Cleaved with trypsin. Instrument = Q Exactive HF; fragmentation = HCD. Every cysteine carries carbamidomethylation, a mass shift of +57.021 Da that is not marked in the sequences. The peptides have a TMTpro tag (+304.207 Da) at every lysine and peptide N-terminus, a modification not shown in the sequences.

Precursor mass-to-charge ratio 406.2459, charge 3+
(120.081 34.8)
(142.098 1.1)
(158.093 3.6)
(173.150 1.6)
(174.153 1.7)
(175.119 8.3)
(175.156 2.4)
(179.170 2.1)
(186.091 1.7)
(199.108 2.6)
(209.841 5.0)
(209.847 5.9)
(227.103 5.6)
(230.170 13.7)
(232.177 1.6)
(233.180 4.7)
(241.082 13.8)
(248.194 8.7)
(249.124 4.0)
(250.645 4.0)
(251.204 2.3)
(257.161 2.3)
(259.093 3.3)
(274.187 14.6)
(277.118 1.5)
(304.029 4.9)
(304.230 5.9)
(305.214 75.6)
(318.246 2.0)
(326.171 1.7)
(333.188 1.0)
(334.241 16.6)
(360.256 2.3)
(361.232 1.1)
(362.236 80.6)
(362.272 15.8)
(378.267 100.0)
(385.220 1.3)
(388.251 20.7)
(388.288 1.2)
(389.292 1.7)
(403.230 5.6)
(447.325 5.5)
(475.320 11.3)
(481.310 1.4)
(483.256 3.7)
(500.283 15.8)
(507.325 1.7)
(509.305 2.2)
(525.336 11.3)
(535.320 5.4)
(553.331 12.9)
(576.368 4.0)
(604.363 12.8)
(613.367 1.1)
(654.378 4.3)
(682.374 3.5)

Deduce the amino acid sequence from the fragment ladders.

A neutral mass of 1215.716 Da follows from the precursor at m/z 406.2459 with charge 3+.

y series read C-terminus first; origin at water plus a proton (19.018):
y1 175.119: +156.101 = R
y2 274.187: +99.068 = V
y3 403.230: +129.043 = E
y4 500.283: +97.053 = P
y5 613.367: +113.084 = L/I
From the final y ion to the full peptide (MH+): 603.36 = maybe L/I + W, after taking off the terminal +304.21; order not shown

For the b series, read from the N-terminus and start from a proton (1.007):
b1 362.236: +361.229 = G with the terminal +304.21
b2 475.320: +113.084 = L/I
b3 604.363: +129.043 = E

It matches GIEIPEVR, which is 1215.715 Da by calculation. The masses do not tell L from I, so that choice is not read from the ladders.

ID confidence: almost certain, 99%
Explained peaks:
158.093,y1-NH3+
175.119,y1+
250.645,y4++
257.161,y2-NH3+
274.187,y2+
305.214,cleaved tag
326.171,internal PEV
334.241,a1+
362.236,b1+
385.220,y3-H2O+
403.230,y3+
447.325,a2+
475.320,b2+
483.256,y4-NH3+
500.283,y4+
576.368,a3+
604.363,b3+
613.367,y5+